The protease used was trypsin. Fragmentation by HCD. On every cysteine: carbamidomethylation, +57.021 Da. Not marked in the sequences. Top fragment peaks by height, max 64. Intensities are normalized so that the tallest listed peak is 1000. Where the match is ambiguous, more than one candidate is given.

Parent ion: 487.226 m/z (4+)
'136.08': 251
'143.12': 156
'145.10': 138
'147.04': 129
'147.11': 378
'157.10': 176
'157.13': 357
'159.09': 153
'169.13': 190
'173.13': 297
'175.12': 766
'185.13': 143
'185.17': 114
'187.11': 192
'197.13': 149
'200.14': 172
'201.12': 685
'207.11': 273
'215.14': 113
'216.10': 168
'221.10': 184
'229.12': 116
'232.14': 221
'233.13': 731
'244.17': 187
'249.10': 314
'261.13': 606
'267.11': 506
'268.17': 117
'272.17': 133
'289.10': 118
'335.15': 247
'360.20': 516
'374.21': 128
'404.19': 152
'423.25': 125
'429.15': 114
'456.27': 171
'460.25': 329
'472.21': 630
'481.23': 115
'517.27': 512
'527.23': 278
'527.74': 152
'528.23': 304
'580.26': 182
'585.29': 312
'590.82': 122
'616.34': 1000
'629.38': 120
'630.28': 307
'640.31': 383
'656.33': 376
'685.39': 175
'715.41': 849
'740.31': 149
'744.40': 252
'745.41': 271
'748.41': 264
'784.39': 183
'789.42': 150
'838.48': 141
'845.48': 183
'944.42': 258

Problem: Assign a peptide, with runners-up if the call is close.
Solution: EHPYLFSQCQAIHCR [confident, 99%]

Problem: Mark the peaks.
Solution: imm Y (136.08); y1+ (175.12); b2-H2O+ (249.10); b2+ (267.11); y2+ (335.15); internal-PYL (374.21); y3+ (472.21); b4+ (527.23); y8-NH3++ (528.23); y9++ (580.26); y4+ (585.29); b5+ (640.31); y5+ (656.33); y6+ (784.39); y7+ (944.42)

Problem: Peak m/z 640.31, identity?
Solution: Peak m/z 640.31 -> b5+: the first 5 residues (EHPYL), charge 1+.